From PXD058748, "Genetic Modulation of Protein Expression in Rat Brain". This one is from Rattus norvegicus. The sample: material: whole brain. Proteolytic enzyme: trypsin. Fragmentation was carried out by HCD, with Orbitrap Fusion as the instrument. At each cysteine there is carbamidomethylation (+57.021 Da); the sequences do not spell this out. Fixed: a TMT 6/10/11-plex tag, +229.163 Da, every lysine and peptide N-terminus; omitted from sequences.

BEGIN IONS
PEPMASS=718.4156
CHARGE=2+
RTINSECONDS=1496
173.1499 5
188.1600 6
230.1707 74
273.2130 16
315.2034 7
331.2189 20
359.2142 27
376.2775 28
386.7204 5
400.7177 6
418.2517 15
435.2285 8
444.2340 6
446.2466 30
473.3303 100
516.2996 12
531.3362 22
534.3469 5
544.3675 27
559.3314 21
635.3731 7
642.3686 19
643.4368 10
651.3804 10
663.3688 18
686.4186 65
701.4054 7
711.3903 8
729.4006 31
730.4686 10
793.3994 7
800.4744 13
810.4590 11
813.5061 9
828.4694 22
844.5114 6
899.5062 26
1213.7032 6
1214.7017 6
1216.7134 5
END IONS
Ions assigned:
473.3303,y2
230.1707,whole tag
686.4186,precursor-CH4SO++
729.4006,b5-CH4SO
446.2466,b2
376.2775,y1
544.3675,y3
359.2142,b1
899.5062,b7-CH4SO
531.3362,a3
828.4694,b6-CH4SO
559.3314,b3
331.2189,a1
642.3686,b4-CH4SO
418.2517,a2
643.4368,y4
730.4686,y5
813.5061,y6-CH4SO
793.3994,b5
Match: ESLM(ox)SVAPK - 0.99
Monoisotopic mass: 1434.8158 Da
Explained intensity: 76%
Residues the ladder does not order: none